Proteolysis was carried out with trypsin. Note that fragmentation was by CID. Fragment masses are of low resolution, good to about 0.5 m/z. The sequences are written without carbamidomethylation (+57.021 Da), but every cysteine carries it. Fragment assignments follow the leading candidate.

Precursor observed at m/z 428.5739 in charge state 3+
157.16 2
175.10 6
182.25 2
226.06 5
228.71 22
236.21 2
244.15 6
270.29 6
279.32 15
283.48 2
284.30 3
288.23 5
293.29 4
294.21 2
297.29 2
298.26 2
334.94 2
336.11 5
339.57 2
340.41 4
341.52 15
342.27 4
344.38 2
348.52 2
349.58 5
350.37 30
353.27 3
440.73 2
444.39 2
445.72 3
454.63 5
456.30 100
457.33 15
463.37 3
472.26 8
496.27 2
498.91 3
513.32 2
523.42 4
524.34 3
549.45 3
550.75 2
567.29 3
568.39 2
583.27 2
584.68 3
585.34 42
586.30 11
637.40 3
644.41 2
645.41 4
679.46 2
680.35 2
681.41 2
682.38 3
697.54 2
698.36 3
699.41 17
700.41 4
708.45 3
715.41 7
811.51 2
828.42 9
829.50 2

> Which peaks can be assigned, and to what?
y1+ at 175.10, y2+ at 288.23, y4+ at 456.30, y4++ at 228.71, b4+ at 472.26, b7+ at 828.42, b8++ at 463.37, y6++ or b6++ at 350.37, y5+ or b5+ at 585.34, y6+ or b6+ at 699.41, y4+ M+1 at 457.33, b7+ M+1 at 829.50

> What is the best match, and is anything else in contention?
{"IRDSINEPALR": "99%"}

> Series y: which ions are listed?
y1, y2 and y4.

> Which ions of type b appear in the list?
b4, b7 and b8.